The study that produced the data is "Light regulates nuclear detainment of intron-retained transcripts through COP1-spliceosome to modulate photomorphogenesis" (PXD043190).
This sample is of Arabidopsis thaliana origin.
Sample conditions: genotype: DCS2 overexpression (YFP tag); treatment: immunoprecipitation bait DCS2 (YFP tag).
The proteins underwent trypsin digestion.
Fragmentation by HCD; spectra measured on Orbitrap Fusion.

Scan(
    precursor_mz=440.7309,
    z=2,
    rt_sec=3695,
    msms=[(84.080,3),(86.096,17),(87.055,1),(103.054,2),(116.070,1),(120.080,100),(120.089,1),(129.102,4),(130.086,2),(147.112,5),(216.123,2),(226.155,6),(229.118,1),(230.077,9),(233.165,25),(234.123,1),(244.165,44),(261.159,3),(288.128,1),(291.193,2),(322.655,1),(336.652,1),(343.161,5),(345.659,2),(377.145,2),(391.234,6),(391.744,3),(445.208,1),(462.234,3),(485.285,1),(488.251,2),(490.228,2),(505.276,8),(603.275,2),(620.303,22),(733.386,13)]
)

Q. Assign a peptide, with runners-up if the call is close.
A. FLDNFPK (99%)

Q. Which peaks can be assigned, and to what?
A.
* 147.11 = y1
* 244.17 = y2
* 391.23 = y3
* 505.28 = y4
* 620.30 = y5
* 733.39 = y6
* 261.16 = b2
* 490.23 = b4
* 129.10 = y1-H2O
* 130.09 = y1-NH3
* 226.16 = y2-H2O
* 488.25 = y4-NH3
* 603.28 = y5-NH3
* 233.17 = a2
* 462.23 = a4
* 229.12 = int(LD)
* 230.08 = int(DN)
* 343.16 = int(LDN)
* 377.15 = int(DNF)
* 84.08 = imm. K-NH3
* 86.10 = imm. L/I
* 87.06 = imm. N
* 120.08 = imm. F

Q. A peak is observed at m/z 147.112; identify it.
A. m/z 147.112 is identified as y1, representing the last residue (K), charge 1+.